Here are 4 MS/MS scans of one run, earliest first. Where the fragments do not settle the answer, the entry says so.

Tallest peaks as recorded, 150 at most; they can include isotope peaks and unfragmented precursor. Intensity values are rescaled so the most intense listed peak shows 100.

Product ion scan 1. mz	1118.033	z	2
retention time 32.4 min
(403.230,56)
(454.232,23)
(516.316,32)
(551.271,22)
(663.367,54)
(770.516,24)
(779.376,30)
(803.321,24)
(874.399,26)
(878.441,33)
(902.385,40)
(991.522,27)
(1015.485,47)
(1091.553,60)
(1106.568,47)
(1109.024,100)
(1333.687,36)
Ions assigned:
403.230	y4
516.316	y5
1091.553	y10
1333.687	y12
803.321	b7
902.385	b8
1015.485	b9
874.399	a8
1109.024	prec-H2O^2+
Candidates:
1. LGEHNIDVLEGNEQFINAAK plus an aluminium ion in place of three protons (+23.958 Da), site not determined (prob. 40%)

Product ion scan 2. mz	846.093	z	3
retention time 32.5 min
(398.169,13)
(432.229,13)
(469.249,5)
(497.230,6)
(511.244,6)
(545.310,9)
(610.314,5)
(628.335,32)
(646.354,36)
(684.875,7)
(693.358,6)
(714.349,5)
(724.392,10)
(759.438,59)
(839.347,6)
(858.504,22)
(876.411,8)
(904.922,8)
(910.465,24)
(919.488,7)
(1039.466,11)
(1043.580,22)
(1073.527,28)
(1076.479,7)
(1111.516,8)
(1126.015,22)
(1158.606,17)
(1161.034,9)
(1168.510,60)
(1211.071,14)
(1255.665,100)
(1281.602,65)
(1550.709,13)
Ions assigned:
545.310	y5
646.354	y6
759.438	y7
858.504	y8
1043.580	y10
1158.606	y11
1255.665	y12
628.335	y12^2+
684.875	y13^2+
876.411	b8
1039.466	b9
1168.510	b10
1281.602	b11
1550.709	b14
398.169	internal-PDGQ
Candidates:
1. SSSSVEK(cam)NYELPDGQVITIGAER (prob. 40%)
2. (cam)-SSSSVEKNYELPDGQVITIGAER (prob. 15%)
3. SSSSVE(cam)KNYELPDGQVITIGAER (prob. 15%)

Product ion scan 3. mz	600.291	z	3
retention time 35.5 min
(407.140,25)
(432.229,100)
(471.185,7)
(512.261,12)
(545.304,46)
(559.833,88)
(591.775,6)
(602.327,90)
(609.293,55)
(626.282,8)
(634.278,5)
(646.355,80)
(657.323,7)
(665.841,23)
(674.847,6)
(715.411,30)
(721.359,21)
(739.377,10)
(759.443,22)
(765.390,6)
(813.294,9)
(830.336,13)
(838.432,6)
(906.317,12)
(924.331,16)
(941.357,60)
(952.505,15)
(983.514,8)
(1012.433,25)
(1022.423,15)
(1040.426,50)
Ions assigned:
545.304	y5
646.355	y6
759.443	y7
813.294	b7
941.357	b8
1040.426	b9
924.331	b8-NH3
1022.423	b9-H2O
1012.433	a9
Candidates:
1. NYELPDGQVITIGAER + an aluminium ion in place of three protons (+23.958 Da) (site open) (prob. 40%)

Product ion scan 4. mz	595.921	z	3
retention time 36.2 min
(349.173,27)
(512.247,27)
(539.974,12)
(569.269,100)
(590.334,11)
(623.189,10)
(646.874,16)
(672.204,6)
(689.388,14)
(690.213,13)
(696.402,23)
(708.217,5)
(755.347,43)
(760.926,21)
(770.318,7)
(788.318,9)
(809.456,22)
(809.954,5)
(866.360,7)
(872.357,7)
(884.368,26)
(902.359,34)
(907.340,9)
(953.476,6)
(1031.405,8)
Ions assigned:
512.247	y4
569.269	y5
755.347	y6
788.318	b6
902.359	b7
1031.405	b8
Candidates:
1. LVSWYDNEWGYSSR + an aluminium ion in place of three protons (+23.958 Da) (site open) (prob. 40%)

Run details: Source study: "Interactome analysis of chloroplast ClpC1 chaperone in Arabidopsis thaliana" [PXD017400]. In terms of species, the sample is from Arabidopsis thaliana. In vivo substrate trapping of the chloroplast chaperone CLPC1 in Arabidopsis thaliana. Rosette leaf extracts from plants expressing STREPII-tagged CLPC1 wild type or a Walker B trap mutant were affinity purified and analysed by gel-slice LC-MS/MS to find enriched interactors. Sample details: material: rosette leaf, StrepTactin affinity eluate. Digestion of the proteins employed trypsin. Acquired on Q Exactive.